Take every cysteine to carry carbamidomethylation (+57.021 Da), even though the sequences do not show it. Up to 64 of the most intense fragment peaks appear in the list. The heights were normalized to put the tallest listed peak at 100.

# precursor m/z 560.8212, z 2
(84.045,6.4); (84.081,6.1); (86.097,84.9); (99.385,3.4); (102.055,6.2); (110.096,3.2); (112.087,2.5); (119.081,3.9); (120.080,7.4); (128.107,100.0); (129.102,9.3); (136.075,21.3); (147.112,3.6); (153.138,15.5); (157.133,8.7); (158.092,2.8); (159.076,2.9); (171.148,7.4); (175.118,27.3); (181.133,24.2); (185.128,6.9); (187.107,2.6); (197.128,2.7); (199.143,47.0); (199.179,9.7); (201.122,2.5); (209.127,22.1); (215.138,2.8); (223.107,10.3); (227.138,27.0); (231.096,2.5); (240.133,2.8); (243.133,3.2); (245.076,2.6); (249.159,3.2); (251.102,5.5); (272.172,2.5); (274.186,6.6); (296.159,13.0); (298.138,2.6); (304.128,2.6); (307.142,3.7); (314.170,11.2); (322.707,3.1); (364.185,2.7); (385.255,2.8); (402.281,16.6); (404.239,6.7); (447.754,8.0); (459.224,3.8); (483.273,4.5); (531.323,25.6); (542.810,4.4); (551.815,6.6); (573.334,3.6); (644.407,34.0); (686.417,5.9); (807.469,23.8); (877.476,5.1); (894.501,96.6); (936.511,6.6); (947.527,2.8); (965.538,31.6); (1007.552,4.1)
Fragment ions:
immonium E-H2O: 84.045
immonium K-NH3: 84.081
immonium L/I: 86.097
immonium E: 102.055
immonium R-NH3: 112.087
a1: 128.107
immonium Y: 136.075
y1-NH3: 158.092
AS internal: 159.076
y1: 175.118
a2: 199.143
b2-H2O: 209.127
LE-CO internal: 215.138
SY-CO internal: 223.107
b2: 227.138
LE internal: 243.133
SY internal: 251.102
y2: 274.186
b3-H2O: 296.159
b3: 314.170
y5(2+): 322.707
SYL internal: 364.185
y3-NH3: 385.255
y3: 402.281
y6(2+): 404.239
y7(2+): 447.754
b4-H2O: 459.224
y8(2+): 483.273
y4: 531.323
parent-H2O(2+): 551.815
y5: 644.407
y6: 807.469
y7-NH3: 877.476
y7: 894.501
y8-H2O: 947.527
y8: 965.538
Assignment: [Acetyl]-LASYLEKVR
Match confidence: strong, 85%
Runners-up: another sequence or form, very weak, 15%
Modifications: acetylation on the N-terminus | Molecular formula: C51H85N13O15 | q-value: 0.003 | Protein: Keratin, type I cuticular Ha5 (Krt35, Q497I4) | Protein positions: 108-116 | Organism: Mus musculus | Observed mass: 1119.628 Da

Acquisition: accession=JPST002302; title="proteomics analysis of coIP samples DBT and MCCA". The biological material was derived from Mus musculus. Experimental condition: genotype: wild type; treatment: anti-MCCA antibody pull-down. Proteolysis: trypsin. Precursors were fragmented using HCD; instrument: Q Exactive.